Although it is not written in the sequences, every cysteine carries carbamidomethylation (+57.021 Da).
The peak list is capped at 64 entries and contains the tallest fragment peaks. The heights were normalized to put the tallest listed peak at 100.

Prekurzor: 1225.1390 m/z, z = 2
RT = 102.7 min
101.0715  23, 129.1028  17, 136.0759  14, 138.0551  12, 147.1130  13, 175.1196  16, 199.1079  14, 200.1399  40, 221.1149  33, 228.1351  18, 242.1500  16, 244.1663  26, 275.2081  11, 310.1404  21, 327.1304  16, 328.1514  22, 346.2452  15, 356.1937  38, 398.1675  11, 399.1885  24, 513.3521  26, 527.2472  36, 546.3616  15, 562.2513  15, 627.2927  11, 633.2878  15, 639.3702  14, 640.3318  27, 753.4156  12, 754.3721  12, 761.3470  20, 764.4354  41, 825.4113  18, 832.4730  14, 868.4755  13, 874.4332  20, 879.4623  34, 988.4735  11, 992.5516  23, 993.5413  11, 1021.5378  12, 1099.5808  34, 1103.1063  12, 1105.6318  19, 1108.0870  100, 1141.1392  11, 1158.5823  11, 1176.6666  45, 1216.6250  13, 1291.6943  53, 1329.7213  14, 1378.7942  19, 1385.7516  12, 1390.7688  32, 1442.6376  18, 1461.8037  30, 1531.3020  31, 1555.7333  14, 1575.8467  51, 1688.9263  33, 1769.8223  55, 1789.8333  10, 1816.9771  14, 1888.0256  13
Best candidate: YAPTEAQLNAVDALIDSMSLAKK (secure)
Modifications: none
Formula: C107H177N27O36S
Monoisotopic mass: 2448.2570 Da
Mass error: +2.6 ppm
Intensity explained: 69%
Source protein: X-ray repair cross-complementing protein 5 (XRCC5, P13010)
Taxon: Homo sapiens
Measured neutral mass: 2448.263 Da
Order not fixed by the main ion series: Y1-A2, P3-E5, S17-M18, S19-L20
Annotated peaks:
101.0715  imm Q
129.1028  y1-18
136.0759  imm Y
147.1130  y1
199.1079  internal PT
200.1399  internal AK
228.1351  internal LN
242.1500  internal QL
275.2081  y2
310.1404  internal PTE-18
328.1514  internal PTE
346.2452  y3
356.1937  internal QLN
399.1885  internal APTE
527.2472  internal PTEAQ
546.3616  y5
562.2513  b5
633.2878  b6
640.3318  internal PTEAQL
761.3470  b7
764.4354  y7
874.4332  b8
879.4623  y8
988.4735  b9
992.5516  y9
1099.5808  y21-17(2+)
1105.6318  y10
1108.0870  y21(2+)
1158.5823  b11
1176.6666  y11
1216.6250  parent-17(2+)
1291.6943  y12
1390.7688  y13
1461.8037  y14
1575.8467  y15
1688.9263  y16
1816.9771  y17
1888.0256  y18

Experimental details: The origin of the sample is Homo sapiens. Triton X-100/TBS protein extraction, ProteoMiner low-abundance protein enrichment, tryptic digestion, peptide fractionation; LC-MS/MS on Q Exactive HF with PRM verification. Recorded for this sample: material: bladder tissue; method: LC-MS/MS, Q Exactive HF. The digesting enzyme was trypsin. The fragmentation method was HCD.